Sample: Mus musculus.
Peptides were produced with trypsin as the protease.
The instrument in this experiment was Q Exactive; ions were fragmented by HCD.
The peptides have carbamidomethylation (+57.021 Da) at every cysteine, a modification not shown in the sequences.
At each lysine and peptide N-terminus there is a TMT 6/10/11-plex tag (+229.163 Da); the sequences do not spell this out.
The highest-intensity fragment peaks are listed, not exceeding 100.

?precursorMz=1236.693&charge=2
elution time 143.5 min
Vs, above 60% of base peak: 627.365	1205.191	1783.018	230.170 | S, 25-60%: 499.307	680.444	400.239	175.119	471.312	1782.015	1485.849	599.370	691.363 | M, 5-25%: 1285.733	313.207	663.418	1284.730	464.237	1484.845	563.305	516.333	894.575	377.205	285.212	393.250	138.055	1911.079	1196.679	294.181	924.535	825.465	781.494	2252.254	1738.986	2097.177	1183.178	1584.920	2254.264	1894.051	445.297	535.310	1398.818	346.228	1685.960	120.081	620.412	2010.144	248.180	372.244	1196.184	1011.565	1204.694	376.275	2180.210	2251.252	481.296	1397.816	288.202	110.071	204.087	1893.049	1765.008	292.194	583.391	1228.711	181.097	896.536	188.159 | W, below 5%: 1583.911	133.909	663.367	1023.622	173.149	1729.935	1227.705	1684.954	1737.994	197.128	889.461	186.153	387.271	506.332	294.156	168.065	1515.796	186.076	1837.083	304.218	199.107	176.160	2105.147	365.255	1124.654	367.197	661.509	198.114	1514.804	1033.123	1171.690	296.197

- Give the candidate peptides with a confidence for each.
  * M[Oxidation]SVQPTVSLGGFEITPPVVLR	0.99

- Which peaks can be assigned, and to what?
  [(120.081, "imm(F)"), (175.119, "y_1"), (230.170, "whole tag"), (288.202, "y_2"), (294.181, "internal PPV"), (296.197, "internal PVV"), (377.205, "b_1"), (387.271, "y_3"), (393.250, "internal PPVV"), (400.239, "b_2-CH4SO"), (464.237, "b_2"), (499.307, "b_3-CH4SO"), (506.332, "internal PPVVL"), (535.310, "a_3"), (563.305, "b_3"), (583.391, "y_5"), (627.365, "b_4-CH4SO"), (663.367, "a_4"), (663.418, "y_6-NH3"), (680.444, "y_6"), (691.363, "b_4"), (781.494, "y_7"), (825.465, "b_6-CH4SO"), (889.461, "b_6"), (894.575, "y_8"), (924.535, "b_7-CH4SO"), (1011.565, "b_8-CH4SO"), (1023.622, "y_9"), (1124.654, "b_9-CH4SO"), (1204.694, "parent-CH4SO(2+)"), (1227.705, "y_11"), (1228.711, "y_11 isotope"), (1284.730, "y_12"), (1285.733, "y_12 isotope"), (1397.816, "y_13"), (1398.818, "y_13 isotope"), (1484.845, "y_14"), (1485.849, "y_14 isotope"), (1514.804, "b_13-CH4SO"), (1515.796, "b_13-CH4SO isotope"), (1583.911, "y_15"), (1684.954, "y_16"), (1685.960, "y_16 isotope"), (1782.015, "y_17"), (1893.049, "y_18-NH3"), (1894.051, "y_18-NH3 isotope")]

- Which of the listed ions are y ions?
  y1, y2, y3, y5, y6, y7, y8, y9, y11, y12, y13, y14, y15, y16 and y17.